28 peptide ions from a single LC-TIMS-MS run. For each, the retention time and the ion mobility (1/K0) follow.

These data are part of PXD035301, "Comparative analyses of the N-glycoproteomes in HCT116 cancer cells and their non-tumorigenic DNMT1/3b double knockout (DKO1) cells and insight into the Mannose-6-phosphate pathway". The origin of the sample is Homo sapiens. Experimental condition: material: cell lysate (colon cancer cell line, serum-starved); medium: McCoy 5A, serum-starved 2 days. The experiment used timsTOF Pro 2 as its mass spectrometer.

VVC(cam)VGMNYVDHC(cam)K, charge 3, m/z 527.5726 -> 1/K0 0.836, RT 20.7 min
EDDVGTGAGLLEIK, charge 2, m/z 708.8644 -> 1/K0 1.001, RT 33.5 min
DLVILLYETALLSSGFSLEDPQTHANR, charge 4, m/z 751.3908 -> 1/K0 0.976, RT 53.2 min
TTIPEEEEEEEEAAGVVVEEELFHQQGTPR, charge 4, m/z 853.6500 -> 1/K0 1.030, RT 48.7 min
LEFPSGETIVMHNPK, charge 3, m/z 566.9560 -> 1/K0 0.914, RT 30.0 min
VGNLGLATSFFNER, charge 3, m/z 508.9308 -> 1/K0 0.845, RT 40.5 min
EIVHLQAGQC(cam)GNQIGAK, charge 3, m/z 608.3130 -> 1/K0 0.856, RT 19.3 min
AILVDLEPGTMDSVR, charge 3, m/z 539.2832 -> 1/K0 0.869, RT 38.8 min
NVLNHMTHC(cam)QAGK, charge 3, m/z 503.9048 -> 1/K0 0.783, RT 8.7 min
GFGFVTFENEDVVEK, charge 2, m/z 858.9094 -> 1/K0 1.101, RT 40.3 min
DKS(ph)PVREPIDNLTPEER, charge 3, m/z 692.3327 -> 1/K0 0.864, RT 23.4 min
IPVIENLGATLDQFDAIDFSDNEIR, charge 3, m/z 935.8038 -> 1/K0 1.141, RT 51.5 min
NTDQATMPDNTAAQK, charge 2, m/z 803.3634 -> 1/K0 1.009, RT 11.3 min
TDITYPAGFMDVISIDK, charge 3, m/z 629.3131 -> 1/K0 0.940, RT 49.0 min
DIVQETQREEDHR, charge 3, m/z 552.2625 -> 1/K0 0.798, RT 11.9 min
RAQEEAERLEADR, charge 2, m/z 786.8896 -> 1/K0 1.020, RT 9.2 min
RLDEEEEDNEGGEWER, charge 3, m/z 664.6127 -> 1/K0 0.837, RT 17.3 min
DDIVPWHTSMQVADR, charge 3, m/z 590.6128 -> 1/K0 0.827, RT 32.3 min
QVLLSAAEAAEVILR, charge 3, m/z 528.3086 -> 1/K0 0.863, RT 49.8 min
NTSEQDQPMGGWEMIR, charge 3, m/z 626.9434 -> 1/K0 0.893, RT 33.4 min
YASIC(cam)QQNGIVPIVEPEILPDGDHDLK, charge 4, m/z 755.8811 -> 1/K0 1.050, RT 43.4 min
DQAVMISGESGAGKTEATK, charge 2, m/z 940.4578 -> 1/K0 1.207, RT 15.1 min
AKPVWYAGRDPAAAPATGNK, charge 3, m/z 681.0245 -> 1/K0 0.881, RT 17.3 min
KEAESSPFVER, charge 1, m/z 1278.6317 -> 1/K0 1.538, RT 11.3 min
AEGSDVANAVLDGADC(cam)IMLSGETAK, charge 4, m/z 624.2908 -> 1/K0 0.903, RT 46.7 min
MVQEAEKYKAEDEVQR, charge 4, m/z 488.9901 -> 1/K0 0.818, RT 13.0 min
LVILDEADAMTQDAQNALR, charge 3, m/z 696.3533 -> 1/K0 1.001, RT 48.1 min
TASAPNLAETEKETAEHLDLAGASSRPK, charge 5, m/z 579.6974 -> 1/K0 0.888, RT 28.9 min